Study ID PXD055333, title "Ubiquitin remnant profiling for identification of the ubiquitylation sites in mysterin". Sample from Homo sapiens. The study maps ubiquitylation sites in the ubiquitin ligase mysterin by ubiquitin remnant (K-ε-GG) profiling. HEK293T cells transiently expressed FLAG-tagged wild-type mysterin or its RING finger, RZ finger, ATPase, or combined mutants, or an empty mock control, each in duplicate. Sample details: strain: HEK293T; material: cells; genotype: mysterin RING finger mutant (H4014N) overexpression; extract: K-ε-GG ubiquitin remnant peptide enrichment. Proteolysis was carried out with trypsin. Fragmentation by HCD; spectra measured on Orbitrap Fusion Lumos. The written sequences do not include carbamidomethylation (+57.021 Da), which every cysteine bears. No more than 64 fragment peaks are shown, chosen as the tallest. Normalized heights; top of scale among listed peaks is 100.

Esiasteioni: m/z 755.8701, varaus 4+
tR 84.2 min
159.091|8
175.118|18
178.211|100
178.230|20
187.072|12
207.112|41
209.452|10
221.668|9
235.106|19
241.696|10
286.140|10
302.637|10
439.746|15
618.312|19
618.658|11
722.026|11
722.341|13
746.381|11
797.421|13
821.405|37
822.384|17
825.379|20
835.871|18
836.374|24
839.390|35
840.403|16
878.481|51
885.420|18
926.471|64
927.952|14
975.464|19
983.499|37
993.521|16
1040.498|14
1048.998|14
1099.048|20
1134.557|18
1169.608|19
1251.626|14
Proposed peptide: AYGEVYAAVMNPINEYK[GG]DPENILHR
Assignment confidence: 0.90
Elemental formula: C134H202N36O42S | Precursor error: +0.5 ppm | Share of listed intensity explained: 44% | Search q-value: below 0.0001 | From protein: Conserved oligomeric Golgi complex subunit 6 (COG6, Q9Y2V7) | Organism: Homo sapiens | Neutral mass: 3019.451 Da | Order not fixed by the main ion series: A1-Y2, G3-A8, P12-I13, N14-K17, P19-H24
Fragment assignments:
159.091|8 none
175.118|18 y1
178.211|100 none
178.230|20 none
187.072|12 GE internal
207.112|41 a2
209.452|10 none
221.668|9 none
235.106|19 b2
241.696|10 none
286.140|10 GEV internal
302.637|10 none
439.746|15 y7 2+
618.312|19 none
618.658|11 none
722.026|11 none
722.341|13 none
746.381|11 none
797.421|13 none
821.405|37 y12 2+
822.384|17 none
825.379|20 b8
835.871|18 none
836.374|24 none
839.390|35 none
840.403|16 none
878.481|51 y7
885.420|18 none
926.471|64 y14 2+
927.952|14 none
975.464|19 none
983.499|37 y15 2+
993.521|16 y8
1040.498|14 y16-NH3 2+
1048.998|14 y16 2+
1099.048|20 none
1134.557|18 none
1169.608|19 none
1251.626|14 none